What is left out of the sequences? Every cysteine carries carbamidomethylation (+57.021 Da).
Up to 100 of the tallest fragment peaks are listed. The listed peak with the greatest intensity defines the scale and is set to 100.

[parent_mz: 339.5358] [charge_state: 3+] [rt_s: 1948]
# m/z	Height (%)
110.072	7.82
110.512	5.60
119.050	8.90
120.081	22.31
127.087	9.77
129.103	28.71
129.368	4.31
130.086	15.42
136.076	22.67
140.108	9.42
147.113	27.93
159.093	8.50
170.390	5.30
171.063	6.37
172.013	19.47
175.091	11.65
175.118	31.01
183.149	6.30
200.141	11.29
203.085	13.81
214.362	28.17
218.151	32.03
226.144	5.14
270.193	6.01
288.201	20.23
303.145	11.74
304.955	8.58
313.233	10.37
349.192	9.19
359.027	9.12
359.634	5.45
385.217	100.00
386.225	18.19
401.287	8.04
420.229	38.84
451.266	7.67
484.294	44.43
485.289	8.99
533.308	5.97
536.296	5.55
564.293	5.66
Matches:
1) RLDVLAMAK | very strong
Modified residues: none; Molecular formula: C44H81N13O12S; Theoretical neutral mass: 1015.5848 Da; Explained intensity: 53%; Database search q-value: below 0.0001; Protein match: Fumarate hydratase class II (fumC, P9WN93); Residues: 457-465; Species: Mycobacterium tuberculosis; Precursor neutral mass: 1015.586 Da
Fragment ions: b3 (385.22) | b4 (484.29) | y4 (420.23) | y2 (218.15) | y1-H2O (129.10) | y1 (147.11) | y1-NH3 (130.09) | AM internal (203.09) | AM-CO internal (175.09) | y2-H2O (200.14) | b2-NH3(2+) (127.09) | y3 (349.19) | b2 (270.19) | y5 (533.31)

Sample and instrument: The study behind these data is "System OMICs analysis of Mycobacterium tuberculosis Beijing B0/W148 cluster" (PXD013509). Source organism: Mycobacterium tuberculosis. The sample: material: cells; medium: Middlebrook 7H9 with OADC; extract: whole-cell lysate, in-gel trypsin digest. Digestion protease: trypsin. The instrument in this experiment was Q Exactive.